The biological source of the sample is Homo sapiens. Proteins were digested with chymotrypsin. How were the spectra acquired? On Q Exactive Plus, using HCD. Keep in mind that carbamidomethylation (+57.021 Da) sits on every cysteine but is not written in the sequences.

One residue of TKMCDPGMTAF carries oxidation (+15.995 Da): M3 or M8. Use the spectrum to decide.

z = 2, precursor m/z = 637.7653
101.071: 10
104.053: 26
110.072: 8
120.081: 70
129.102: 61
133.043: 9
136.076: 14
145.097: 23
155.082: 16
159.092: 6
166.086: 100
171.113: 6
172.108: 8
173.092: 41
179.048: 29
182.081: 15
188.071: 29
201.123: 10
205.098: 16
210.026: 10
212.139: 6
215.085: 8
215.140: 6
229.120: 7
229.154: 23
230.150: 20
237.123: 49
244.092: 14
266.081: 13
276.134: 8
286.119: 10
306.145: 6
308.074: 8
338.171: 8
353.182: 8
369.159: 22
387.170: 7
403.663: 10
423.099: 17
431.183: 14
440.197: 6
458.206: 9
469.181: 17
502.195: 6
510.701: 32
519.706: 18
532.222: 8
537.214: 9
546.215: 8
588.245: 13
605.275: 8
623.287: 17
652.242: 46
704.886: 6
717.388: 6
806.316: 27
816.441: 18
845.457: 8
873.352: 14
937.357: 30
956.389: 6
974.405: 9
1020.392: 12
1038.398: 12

y6 at 623.287, b5 at 652.242 and b7 at 806.316 can be explained by M3 but not by M8. The answer is M3, corresponding to TKM(ox)CDPGMTAF.

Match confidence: 99%
Fragment annotation:
mz,ion
166.086,y1
237.123,y2
338.171,y3
623.287,y6
230.150,b2
537.214,b4
652.242,b5
806.316,b7
403.663,b7^2+
937.357,b8
469.181,b8^2+
1038.398,b9
519.706,b9^2+
605.275,y6-H2O
212.139,b2-H2O
588.245,b5-CH4SO
974.405,b9-CH4SO
1020.392,b9-H2O
510.701,b9-H2O^2+
546.215,b10-H2O^2+
145.097,int(TA-CO)
155.082,int(PG)
173.092,int(TA)
308.074,int(M(ox)C)
387.170,int(PGMT)
423.099,int(M(ox)CD)
458.206,int(PGMTA)
104.053,imm. M
120.081,imm. F
133.043,imm. C(cam)